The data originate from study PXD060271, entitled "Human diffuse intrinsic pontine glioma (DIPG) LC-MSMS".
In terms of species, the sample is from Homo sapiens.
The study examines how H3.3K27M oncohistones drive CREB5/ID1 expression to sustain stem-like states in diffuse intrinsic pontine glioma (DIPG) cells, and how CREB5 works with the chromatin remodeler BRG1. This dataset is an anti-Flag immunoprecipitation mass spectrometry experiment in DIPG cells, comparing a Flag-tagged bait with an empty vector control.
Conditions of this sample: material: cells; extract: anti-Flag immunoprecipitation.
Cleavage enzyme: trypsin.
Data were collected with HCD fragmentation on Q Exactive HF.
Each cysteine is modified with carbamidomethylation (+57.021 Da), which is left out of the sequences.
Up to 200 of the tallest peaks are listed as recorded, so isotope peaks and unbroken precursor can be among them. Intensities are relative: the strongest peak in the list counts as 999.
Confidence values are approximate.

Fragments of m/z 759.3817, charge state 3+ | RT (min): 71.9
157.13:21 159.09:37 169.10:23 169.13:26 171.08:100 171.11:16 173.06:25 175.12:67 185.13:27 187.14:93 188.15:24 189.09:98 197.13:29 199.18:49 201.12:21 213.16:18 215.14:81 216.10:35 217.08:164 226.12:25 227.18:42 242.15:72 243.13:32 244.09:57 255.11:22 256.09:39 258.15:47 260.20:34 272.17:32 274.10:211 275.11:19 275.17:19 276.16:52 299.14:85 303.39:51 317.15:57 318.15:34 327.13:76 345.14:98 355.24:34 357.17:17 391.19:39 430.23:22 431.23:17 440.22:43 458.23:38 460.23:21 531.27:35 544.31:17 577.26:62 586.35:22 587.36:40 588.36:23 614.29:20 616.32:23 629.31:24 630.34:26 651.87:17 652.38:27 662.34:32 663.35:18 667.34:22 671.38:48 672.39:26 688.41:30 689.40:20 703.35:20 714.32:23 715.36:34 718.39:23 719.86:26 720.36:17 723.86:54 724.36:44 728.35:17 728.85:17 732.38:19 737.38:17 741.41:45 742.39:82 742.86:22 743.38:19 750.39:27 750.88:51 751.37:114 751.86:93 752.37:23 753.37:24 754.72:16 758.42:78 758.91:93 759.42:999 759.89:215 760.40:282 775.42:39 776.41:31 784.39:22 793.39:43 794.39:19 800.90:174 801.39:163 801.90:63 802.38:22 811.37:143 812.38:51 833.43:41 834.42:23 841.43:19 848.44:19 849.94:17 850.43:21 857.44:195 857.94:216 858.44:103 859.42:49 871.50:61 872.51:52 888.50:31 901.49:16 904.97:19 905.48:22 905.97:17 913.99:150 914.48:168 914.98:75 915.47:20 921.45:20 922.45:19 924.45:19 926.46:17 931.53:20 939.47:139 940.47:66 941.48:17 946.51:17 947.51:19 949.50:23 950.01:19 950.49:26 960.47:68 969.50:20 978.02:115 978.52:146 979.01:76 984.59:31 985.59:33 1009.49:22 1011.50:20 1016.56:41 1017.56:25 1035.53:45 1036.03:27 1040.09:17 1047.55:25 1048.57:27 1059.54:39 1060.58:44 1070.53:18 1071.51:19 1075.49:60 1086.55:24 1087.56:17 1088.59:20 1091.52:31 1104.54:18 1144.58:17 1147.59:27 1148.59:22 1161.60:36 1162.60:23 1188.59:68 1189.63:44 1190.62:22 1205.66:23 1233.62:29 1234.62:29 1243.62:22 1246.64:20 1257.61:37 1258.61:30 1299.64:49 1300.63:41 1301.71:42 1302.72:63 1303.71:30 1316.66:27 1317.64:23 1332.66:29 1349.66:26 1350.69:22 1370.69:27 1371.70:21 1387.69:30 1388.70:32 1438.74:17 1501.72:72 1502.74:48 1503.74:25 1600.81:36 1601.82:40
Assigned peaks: no ion series assigned
Plausible peptides: unassigned